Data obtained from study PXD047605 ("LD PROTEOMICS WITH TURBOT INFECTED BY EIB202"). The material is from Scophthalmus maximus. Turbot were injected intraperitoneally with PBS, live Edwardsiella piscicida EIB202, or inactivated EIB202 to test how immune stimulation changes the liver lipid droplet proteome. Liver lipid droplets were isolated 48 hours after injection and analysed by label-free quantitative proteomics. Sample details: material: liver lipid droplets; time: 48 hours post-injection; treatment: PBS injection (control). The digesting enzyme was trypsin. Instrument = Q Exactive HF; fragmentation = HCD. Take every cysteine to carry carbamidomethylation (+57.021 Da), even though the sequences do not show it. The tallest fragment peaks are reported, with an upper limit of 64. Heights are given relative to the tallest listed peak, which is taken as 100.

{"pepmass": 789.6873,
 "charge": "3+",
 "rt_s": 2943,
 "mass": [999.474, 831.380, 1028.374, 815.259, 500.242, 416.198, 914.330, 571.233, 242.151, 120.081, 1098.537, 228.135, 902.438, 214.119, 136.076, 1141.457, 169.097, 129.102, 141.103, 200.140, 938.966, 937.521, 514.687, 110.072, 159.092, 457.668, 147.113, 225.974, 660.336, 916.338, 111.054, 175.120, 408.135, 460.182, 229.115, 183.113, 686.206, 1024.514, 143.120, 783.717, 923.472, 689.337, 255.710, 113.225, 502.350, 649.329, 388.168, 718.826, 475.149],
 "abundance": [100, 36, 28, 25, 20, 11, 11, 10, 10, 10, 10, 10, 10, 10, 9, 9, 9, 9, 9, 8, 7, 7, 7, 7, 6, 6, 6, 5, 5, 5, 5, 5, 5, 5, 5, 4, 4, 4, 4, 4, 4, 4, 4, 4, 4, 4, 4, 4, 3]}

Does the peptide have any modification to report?
Yes. On the peptide: oxidation on M1 and oxidation on M2.

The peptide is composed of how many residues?
The peptide has 20 residues.

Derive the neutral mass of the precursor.
Take the m/z, subtract 1.00728, multiply what remains by 3, and you get 2366.040 Da.

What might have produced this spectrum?
M(ox)M(ox)DEFEVNIQVPAPEQQSDK (0.99)

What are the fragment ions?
[(120.081, "Imm-F"), (129.102, "y1-18"), (141.103, "internal PA-28"), (147.113, "y1"), (169.097, "internal PA"), (200.140, "internal NI-28"), (214.119, "internal VN"), (228.135, "internal NI"), (242.151, "internal IQ"), (416.198, "y7(2+)"), (475.149, "b4-64"), (500.242, "y9(2+)"), (815.259, "b6"), (831.380, "y7"), (914.330, "b7"), (999.474, "y9"), (1028.374, "b8"), (1098.537, "y10"), (1141.457, "b9")]

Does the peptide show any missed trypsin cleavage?
Zero.

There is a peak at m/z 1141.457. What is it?
m/z 1141.457, ion b9, the first 9 residues (MMDEFEVNI), charge 1+.

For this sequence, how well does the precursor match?
The m/z should be 789.6875 in theory, so the error is -0.2 ppm.

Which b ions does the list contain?
b6, b7, b8 and b9.